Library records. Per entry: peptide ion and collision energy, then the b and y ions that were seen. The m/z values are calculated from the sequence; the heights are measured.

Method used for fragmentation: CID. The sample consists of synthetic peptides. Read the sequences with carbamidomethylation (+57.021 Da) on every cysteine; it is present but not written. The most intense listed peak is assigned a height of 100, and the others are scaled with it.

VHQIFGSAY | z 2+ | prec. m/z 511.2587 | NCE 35
182.081 54 y1
237.135 3 b2
239.642 3 b4++
253.118 21 y2
313.176 1 b5++
340.150 4 y3
365.193 4 b3
385.203 3 b7++
397.172 29 y4
420.722 37 b8++
461.725 3 y8++
478.277 28 b4
544.240 30 y5
625.346 30 b5
657.324 3 y6
682.367 9 b6
769.399 25 b7
785.383 3 y7
840.436 100 b8

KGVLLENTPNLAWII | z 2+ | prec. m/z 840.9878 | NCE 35
245.186 1 y2
398.276 2 b4
431.265 4 y3
511.360 5 b5
625.859 6 b12++
640.403 4 b6
718.898 100 b13++
754.446 4 b7
775.440 95 b14++
826.482 4 y7
855.493 8 b8
927.530 2 y8
1041.573 2 y9
1066.589 2 b10
1170.615 2 y10
1179.673 7 b11
1250.710 21 b12
1436.790 9 b13

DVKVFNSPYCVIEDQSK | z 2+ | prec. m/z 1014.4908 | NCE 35
343.198 3 b3
362.203 8 y3
442.266 24 b4
444.235 3 b8++
477.230 14 y4
489.732 1 y8++
571.263 3 y9++
589.334 14 b5
606.273 22 y5
655.316 1 b11++
703.377 8 b6
711.858 1 b12++
719.357 24 y6
720.327 9 y12++
790.409 9 b7
818.425 10 y7
843.396 3 y14++
887.462 1 b8
907.443 52 y15++
941.438 3 b16++
956.977 100 y16++
978.456 16 y8
1050.526 3 b9
1141.519 5 y9
1210.556 4 b10
1238.572 95 y10
1309.625 10 b11
1325.604 55 y11
1422.709 16 b12
1439.647 39 y12
1551.751 10 b13
1586.716 59 y13
1666.778 14 b14
1685.784 20 y14
1794.837 3 b15

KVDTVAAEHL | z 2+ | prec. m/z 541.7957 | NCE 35
228.171 6 b2
269.161 27 y2
270.642 5 y5++
343.198 16 b3
398.203 11 y3
428.214 8 y8++
444.245 7 b4
469.241 14 y4
476.248 100 b9++
614.351 8 b6
639.346 20 y6
685.388 9 b7
740.394 33 y7
814.430 48 b8
855.421 69 y8
951.489 5 b9
954.489 50 y9

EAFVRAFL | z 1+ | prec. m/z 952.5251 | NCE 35
348.155 6 b3
447.224 3 b4
506.309 4 y4
603.325 39 b5
605.377 5 y5
674.362 11 b6
752.445 6 y6
821.430 35 b7
823.482 100 y7

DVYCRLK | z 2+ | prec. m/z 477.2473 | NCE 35
147.113 3 y1
215.103 14 b2
260.197 2 y2
370.200 100 y5++
378.166 3 b3
404.195 2 b6++
416.298 9 y3
419.734 61 y6++
576.329 39 y4
694.298 7 b5
739.392 82 y5
807.382 17 b6

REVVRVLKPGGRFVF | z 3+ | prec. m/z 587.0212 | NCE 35
265.155 2 y2
286.151 5 b2
313.176 2 y5++
320.698 35 b5++
370.232 6 b6++
385.219 5 b3
390.214 14 y7++
426.774 12 b7++
454.261 6 y8++
484.288 35 b4
490.822 52 b8++
560.337 3 y10++
568.324 14 y4
596.370 6 b11++
625.346 5 y5
638.388 3 y11++
640.389 5 b5
674.420 5 b12++
682.367 14 y6
687.922 5 y12++
737.456 32 y13++
739.457 24 b6
747.954 3 b13++
779.420 100 y7
797.489 26 b14++
801.978 47 y14++
852.541 8 b7
907.515 12 y8
1020.599 8 y9
1119.667 8 y10